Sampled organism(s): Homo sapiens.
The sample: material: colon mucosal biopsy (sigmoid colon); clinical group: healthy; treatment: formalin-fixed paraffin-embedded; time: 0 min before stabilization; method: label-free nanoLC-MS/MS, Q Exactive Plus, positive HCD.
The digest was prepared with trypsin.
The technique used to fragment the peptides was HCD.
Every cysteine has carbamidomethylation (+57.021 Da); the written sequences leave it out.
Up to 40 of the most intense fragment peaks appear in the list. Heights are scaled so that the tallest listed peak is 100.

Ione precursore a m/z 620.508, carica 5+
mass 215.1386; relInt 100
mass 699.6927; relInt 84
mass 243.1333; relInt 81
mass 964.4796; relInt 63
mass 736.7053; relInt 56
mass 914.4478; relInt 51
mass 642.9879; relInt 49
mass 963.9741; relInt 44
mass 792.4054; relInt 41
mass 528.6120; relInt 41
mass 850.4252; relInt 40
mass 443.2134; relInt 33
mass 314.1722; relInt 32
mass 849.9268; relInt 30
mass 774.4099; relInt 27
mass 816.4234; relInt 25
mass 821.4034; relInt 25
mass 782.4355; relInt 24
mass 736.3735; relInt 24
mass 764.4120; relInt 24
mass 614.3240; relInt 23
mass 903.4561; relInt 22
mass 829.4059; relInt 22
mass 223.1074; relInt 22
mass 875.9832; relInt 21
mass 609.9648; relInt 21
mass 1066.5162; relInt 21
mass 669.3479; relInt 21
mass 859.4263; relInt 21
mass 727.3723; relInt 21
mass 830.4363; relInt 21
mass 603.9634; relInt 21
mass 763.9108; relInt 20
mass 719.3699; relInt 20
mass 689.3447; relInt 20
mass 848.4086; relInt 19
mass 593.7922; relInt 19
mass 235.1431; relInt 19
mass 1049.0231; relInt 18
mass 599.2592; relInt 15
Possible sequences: {"LEAELGNM[Oxidation]QGLVEDFKNKYEDEINKR": "confident, 99%"}
Molecular formula: C133H212N36O47S
Explained intensity: 66%
Bond coverage: 14 of 25
Species: Homo sapiens
Measured neutral mass: 3097.504 Da
Order not fixed by the main ion series: L1-E2, M8-Q9, G10-L11, F15-K18, D21-R26
Peak assignments:
* 215.1386 = a(2)
* 243.1333 = b(2)
* 314.1722 = b(3)
* 443.2134 = b(4)
* 528.6120 = y(12)^3
* 609.9648 = y(14)^3
* 642.9879 = y(15)^3
* 699.6927 = y(17)^3
* 727.3723 = b(7)
* 774.4099 = y(6)
* 792.4054 = y(12)^2
* 829.4059 = y(20)^3
* 848.4086 = y(21)^3
* 849.9268 = y(13)^2
* 850.4252 = y(13)^2 iso1
* 903.4561 = y(7)
* 914.4478 = y(14)^2
* 963.9741 = y(15)^2
* 964.4796 = y(15)^2 iso1
* 1049.0231 = y(17)^2
* 1066.5162 = y(8)